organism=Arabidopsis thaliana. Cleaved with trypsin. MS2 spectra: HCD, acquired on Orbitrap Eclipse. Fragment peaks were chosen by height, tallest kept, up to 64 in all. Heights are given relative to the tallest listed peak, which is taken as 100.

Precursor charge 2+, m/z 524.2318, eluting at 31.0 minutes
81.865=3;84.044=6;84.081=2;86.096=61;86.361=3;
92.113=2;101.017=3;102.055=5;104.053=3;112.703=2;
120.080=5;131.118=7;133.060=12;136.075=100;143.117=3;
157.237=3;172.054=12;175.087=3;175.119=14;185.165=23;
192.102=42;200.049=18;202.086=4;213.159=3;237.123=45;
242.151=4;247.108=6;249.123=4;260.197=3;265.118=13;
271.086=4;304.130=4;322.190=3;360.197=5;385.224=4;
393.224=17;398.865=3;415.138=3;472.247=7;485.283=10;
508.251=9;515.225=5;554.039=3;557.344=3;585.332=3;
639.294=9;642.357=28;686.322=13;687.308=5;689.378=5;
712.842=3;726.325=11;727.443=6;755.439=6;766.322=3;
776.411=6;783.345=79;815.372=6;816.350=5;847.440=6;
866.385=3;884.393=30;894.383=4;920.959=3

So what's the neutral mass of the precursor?
Applying (m/z − 1.00728) × 2 yields 1046.449 Da.

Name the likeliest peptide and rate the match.
YTGSMDAFR
Conf.: 0.99
Next best: none found

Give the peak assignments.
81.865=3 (none);84.044=6 (none);84.081=2 (none);86.096=61 (none);86.361=3 (none);
92.113=2 (none);101.017=3 (none);102.055=5 (none);104.053=3 (imm. M);112.703=2 (none);
120.080=5 (imm. F);131.118=7 (none);133.060=12 (none);136.075=100 (imm. Y);143.117=3 (none);
157.237=3 (none);172.054=12 (none);175.087=3 (none);175.119=14 (y1);185.165=23 (none);
192.102=42 (none);200.049=18 (none);202.086=4 (none);213.159=3 (none);237.123=45 (a2);
242.151=4 (none);247.108=6 (b2-18);249.123=4 (none);260.197=3 (none);265.118=13 (b2);
271.086=4 (none);304.130=4 (b3-18);322.190=3 (y2);360.197=5 (none);385.224=4 (none);
393.224=17 (y3);398.865=3 (none);415.138=3 (none);472.247=7 (none);485.283=10 (none);
508.251=9 (y4);515.225=5 (prec-18(2+));554.039=3 (none);557.344=3 (none);585.332=3 (none);
639.294=9 (y5);642.357=28 (none);686.322=13 (none);687.308=5 (none);689.378=5 (none);
712.842=3 (none);726.325=11 (y6);727.443=6 (none);755.439=6 (none);766.322=3 (y7-17);
776.411=6 (none);783.345=79 (y7);815.372=6 (none);816.350=5 (none);847.440=6 (none);
866.385=3 (y8-18);884.393=30 (y8);894.383=4 (none);920.959=3 (none)

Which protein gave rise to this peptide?
Mitochondrial carnitine/acylcarnitine carrier-like protein (BOU, Q93XM7), residues 251 to 259; number of other genes with the same peptide: 2.

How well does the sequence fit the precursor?
The computed m/z is 524.2318; the error is therefore -0.1 ppm.

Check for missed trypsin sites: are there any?
Zero missed sites.

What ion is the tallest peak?
You are looking at imm. Y at m/z 136.075, which corresponds to the immonium ion of tyrosine.